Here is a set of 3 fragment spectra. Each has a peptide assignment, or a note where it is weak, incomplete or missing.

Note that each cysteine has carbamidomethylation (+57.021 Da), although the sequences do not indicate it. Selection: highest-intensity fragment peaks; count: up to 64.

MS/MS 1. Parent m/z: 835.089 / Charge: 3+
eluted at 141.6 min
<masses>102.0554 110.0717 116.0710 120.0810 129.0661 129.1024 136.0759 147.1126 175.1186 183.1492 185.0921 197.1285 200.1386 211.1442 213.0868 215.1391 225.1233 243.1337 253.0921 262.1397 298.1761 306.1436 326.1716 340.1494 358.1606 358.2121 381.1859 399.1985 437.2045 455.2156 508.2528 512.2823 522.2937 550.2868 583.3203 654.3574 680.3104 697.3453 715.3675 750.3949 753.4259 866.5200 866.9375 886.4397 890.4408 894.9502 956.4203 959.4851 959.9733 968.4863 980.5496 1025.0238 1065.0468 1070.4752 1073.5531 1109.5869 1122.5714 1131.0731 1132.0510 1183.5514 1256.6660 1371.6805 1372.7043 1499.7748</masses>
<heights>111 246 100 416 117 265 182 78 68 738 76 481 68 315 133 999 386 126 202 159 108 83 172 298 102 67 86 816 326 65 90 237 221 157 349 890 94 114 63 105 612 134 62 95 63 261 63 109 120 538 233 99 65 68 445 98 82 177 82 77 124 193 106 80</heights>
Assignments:
ion	m/z
y1	147.1126
y2	262.1397
y3	399.1985
y4	512.2823
y5	583.3203
y6	654.3574
y7	753.4259
y9	980.5496
y10	1109.5869
y11	1256.6660
y12	1371.6805
y13	1499.7748
y13++	750.3949
y16++	894.9502
y17++	968.4863
y18++	1025.0238
y19++	1073.5531
y20++	1131.0731
b2	243.1337
b3	358.1606
b4	455.2156
b6	715.3675
y1-H2O	129.1024
y3-H2O	381.1859
y16-NH3++	886.4397
y17-H2O++	959.4851
y17-NH3++	959.9733
y19-NH3++	1065.0468
b2-H2O	225.1233
b3-H2O	340.1494
b4-H2O	437.2045
b5-H2O	550.2868
a1	102.0554
a2	215.1391
internal-PI-CO	183.1492
internal-DP-CO	185.0921
internal-PI	211.1442
internal-DP	213.0868
internal-HD	253.0921
internal-FGT	306.1436
internal-IDP	326.1716
internal-PIF	358.2121
imm. H	110.0717
imm. F	120.0810
Best match: EIDPIFGTMKDFENLVAAIHDK
Assignment confidence: near certain
Protein: Amino acid transporter heavy chain SLC3A1 (Slc3a1, Q91WV7); Taxon: Mus musculus; Residues the ladder does not order: E1-I2, G7-M9, N14-L15

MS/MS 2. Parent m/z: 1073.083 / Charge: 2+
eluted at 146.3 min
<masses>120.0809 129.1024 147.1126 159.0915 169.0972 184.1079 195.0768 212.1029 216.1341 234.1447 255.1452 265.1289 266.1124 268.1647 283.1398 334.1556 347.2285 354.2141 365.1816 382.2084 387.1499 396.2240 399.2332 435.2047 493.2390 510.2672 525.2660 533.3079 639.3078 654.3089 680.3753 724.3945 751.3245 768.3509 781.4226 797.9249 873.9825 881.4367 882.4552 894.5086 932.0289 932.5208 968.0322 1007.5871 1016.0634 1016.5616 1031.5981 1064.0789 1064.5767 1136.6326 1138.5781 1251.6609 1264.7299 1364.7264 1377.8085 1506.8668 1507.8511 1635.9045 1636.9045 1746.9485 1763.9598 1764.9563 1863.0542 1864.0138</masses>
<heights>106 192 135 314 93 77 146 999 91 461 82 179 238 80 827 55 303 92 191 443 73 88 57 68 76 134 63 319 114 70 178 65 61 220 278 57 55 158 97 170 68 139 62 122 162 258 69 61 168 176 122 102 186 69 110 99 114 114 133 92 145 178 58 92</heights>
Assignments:
ion	m/z
y1	147.1126
y2	234.1447
y3	347.2285
y4	533.3079
y5	680.3753
y6	781.4226
y7	894.5086
y8	1007.5871
y9	1136.6326
y10	1264.7299
y11	1377.8085
y12	1506.8668
y13	1635.9045
y14	1763.9598
y17++	1016.0634
b2	212.1029
b3	283.1398
b4	382.2084
b5	510.2672
b6	639.3078
b7	768.3509
b8	881.4367
b10	1138.5781
b11	1251.6609
y1-H2O	129.1024
y2-H2O	216.1341
y14-NH3	1746.9485
b2-NH3	195.0768
b3-H2O	265.1289
b3-NH3	266.1124
b4-NH3	365.1816
b5-NH3	493.2390
b7-NH3	751.3245
b13-H2O++	724.3945
b14-H2O++	797.9249
a2	184.1079
a3	255.1452
a4	354.2141
precursor-H2O++	1064.0789
precursor-NH3++	1064.5767
internal-PA	169.0972
internal-PAV	268.1647
internal-FW	334.1556
internal-QEE	387.1499
internal-PAVQ	396.2240
internal-TFW	435.2047
internal-PAVQE	525.2660
internal-PAVQEE	654.3089
imm. F	120.0809
imm. W	159.0915
y17++ isotope	1016.5616
y13 isotope	1636.9045
y14 isotope	1764.9563
Best match: NPAVQEEIKEIITFWLSK
Assignment confidence: near certain
Protein: Amino acid transporter heavy chain SLC3A1 (Slc3a1, Q91WV7); Taxon: Mus musculus; Residues the ladder does not order: none

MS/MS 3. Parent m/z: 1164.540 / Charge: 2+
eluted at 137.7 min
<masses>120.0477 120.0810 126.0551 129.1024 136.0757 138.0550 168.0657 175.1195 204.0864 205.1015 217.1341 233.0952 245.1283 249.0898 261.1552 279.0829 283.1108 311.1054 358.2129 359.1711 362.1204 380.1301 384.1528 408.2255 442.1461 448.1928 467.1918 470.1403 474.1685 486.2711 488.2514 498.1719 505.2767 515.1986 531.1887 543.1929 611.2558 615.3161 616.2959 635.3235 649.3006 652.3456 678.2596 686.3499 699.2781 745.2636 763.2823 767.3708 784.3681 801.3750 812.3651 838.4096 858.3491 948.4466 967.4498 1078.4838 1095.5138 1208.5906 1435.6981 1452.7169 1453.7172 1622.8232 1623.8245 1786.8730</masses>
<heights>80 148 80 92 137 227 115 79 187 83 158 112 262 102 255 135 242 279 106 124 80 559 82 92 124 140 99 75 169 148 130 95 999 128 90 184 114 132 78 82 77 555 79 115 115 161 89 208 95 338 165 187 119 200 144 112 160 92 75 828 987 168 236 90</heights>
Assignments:
ion	m/z
y2	261.1552
y3	408.2255
y4	505.2767
y5	652.3456
y6	767.3708
y7	838.4096
y8	967.4498
y9	1095.5138
y10	1208.5906
y12	1452.7169
y14	1622.8232
b2	233.0952
b3	380.1301
b4	543.1929
b6	763.2823
y1-H2O	129.1024
y4-NH3	488.2514
y5-NH3	635.3235
y9-NH3	1078.4838
y12-NH3	1435.6981
b3-H2O	362.1204
b6-CH4SO	699.2781
b6-H2O	745.2636
b7-CH4SO	812.3651
b7-H2O	858.3491
a2	205.1015
a4	515.1986
internal-PF-CO	217.1341
internal-PF	245.1283
internal-MM[+15.9949]	279.0829
internal-M[+15.9949]Y-CO	283.1108
internal-M[+15.9949]Y	311.1054
internal-LPF	358.2129
internal-PFN	359.1711
internal-YYG	384.1528
internal-MM[+15.9949]Y	442.1461
internal-M[+15.9949]YY	474.1685
internal-PFIQ	486.2711
internal-M[+15.9949]YYG	531.1887
internal-PFIQE	615.3161
internal-PFIQEA	686.3499
imm. F	120.0810
imm. Y	136.0757
y12 isotope	1453.7172
y14 isotope	1623.8245
Best match: TMM[+15.9949]YYGLPFIQEADFPFNK
Assignment confidence: likely
Other candidates: TM[+15.9949]MYYGLPFIQEADFPFNK [long shot]
Protein: Amino acid transporter heavy chain SLC3A1 (Slc3a1, Q91WV7); Taxon: Mus musculus

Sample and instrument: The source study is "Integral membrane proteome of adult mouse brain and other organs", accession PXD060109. Derived from Mus musculus. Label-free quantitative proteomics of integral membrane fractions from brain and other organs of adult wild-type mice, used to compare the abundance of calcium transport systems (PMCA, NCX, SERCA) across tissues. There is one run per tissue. Digest: trypsin.